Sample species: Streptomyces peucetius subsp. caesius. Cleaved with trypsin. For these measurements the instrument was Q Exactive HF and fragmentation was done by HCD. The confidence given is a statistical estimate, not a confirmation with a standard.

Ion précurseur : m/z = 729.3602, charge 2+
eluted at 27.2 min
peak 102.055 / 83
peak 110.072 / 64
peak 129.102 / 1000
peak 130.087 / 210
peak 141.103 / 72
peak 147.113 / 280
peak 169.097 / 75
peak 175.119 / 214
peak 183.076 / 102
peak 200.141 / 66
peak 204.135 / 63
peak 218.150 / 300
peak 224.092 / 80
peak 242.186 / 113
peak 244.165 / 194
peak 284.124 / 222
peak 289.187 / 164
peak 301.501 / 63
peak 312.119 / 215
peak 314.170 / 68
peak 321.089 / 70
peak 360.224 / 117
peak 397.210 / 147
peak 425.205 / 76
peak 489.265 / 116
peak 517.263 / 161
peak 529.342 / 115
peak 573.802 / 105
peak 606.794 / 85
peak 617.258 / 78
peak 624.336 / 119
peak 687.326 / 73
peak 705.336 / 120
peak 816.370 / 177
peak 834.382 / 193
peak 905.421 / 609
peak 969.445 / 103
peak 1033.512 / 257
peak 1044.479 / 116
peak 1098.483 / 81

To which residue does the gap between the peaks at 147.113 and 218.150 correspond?
gap=71.037; residue=alanine (A); residue mass=71.037

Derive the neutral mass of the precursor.
Multiplying (m/z − 1.00728) by 2 gives a neutral mass of 1456.706 Da.

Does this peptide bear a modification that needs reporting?
Yes, as follows: cyclisation to pyroglutamate on the N-terminus.

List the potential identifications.
(pyro)-QAEIKAETDEAAAK, 0.99

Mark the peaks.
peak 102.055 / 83 [imm(E)]
peak 110.072 / 64 [unassigned]
peak 129.102 / 1000 [y1-H2O]
peak 130.087 / 210 [y1-NH3]
peak 141.103 / 72 [unassigned]
peak 147.113 / 280 [y1]
peak 169.097 / 75 [unassigned]
peak 175.119 / 214 [unassigned]
peak 183.076 / 102 [b2]
peak 200.141 / 66 [y2-H2O]
peak 204.135 / 63 [unassigned]
peak 218.150 / 300 [y2]
peak 224.092 / 80 [unassigned]
peak 242.186 / 113 [int. IK]
peak 244.165 / 194 [unassigned]
peak 284.124 / 222 [a3]
peak 289.187 / 164 [y3]
peak 301.501 / 63 [unassigned]
peak 312.119 / 215 [b3]
peak 314.170 / 68 [int. AEI]
peak 321.089 / 70 [unassigned]
peak 360.224 / 117 [y4]
peak 397.210 / 147 [a4]
peak 425.205 / 76 [b4]
peak 489.265 / 116 [y5]
peak 517.263 / 161 [y10(2+)]
peak 529.342 / 115 [unassigned]
peak 573.802 / 105 [y11(2+)]
peak 606.794 / 85 [unassigned]
peak 617.258 / 78 [unassigned]
peak 624.336 / 119 [b6]
peak 687.326 / 73 [y7-H2O]
peak 705.336 / 120 [y7]
peak 816.370 / 177 [y8-H2O]
peak 834.382 / 193 [y8]
peak 905.421 / 609 [y9]
peak 969.445 / 103 [b9]
peak 1033.512 / 257 [y10]
peak 1044.479 / 116 [unassigned]
peak 1098.483 / 81 [b10]

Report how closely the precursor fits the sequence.
Against the calculated m/z of 729.3596, the error is +0.9 ppm.

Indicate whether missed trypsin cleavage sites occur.
Total missed: 1 (after K5).